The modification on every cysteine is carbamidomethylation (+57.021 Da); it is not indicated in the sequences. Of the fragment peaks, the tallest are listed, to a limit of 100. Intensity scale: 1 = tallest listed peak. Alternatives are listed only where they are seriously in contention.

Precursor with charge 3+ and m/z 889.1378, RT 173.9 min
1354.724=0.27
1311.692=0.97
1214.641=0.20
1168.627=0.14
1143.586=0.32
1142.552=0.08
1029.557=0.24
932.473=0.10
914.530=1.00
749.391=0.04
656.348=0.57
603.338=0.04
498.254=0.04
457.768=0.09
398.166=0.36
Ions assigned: y5 (603.338) | y8 +PTL (914.530) | y8++ (457.768) | y9 +D (1029.557) | y10 +N (1143.586) | y11 +A (1214.641) | y12 +P (1311.692) | y12++ (656.348) | y13++ +W (749.391) | b11 (1168.627) | b12 +W (1354.724) | internal-PAND (398.166) | internal-PGTEI (498.254)
Ranked matches:
1. VLKPGTEIIGCWPANDPTLQQSLK, 0.90
Modifications: only the fixed ones; Monoisotopic mass: 2664.3945 Da; Precursor mass error: -1.1 ppm; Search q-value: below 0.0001; Order not shown by the fragments: V1-C11, P17-L19, Q20-K24

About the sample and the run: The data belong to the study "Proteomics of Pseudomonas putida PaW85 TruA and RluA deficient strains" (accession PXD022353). Species of origin: Pseudomonas putida KT2440. Sample conditions: strain: PaW85 (KT2440 isogenic); material: whole cells; genotype: wild type; medium: M9 glucose + casamino acids; time: mid-log phase. Peptides were generated by digestion with trypsin. Source instrument: LTQ Orbitrap XL.